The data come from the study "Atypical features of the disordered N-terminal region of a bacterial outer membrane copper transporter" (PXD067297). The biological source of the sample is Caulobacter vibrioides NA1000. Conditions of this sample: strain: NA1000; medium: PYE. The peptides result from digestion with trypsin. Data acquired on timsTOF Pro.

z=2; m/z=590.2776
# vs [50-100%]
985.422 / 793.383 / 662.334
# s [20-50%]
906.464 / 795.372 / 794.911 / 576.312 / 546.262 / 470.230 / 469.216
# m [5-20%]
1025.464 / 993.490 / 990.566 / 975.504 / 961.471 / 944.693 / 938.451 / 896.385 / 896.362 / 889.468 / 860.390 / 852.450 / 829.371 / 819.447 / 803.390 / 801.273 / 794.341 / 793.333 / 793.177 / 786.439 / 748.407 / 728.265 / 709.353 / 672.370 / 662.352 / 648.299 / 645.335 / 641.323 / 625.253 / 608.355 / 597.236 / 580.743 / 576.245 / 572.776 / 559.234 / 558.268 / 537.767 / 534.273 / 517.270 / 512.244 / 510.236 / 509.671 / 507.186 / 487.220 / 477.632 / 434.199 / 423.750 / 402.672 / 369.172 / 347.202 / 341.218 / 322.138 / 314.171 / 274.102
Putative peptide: DASLMDSLAEK
Estimated confidence: 90%
Runners-up: none close
Molecular formula: C48H82N12O20S; Theoretical neutral mass: 1178.5489 Da; Bond coverage: 4 of 10; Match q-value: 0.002; From protein: histidine kinase (phyK, A0A0H3CDH4); Residues the ladder does not order: D1-A2, D6-K11
Matched peaks: 274.102 = b3 | 314.171 = int. LAE | 369.172 = b4-H2O | 662.334 = y6 | 793.383 = y7 | 906.464 = y8 | 993.490 = y9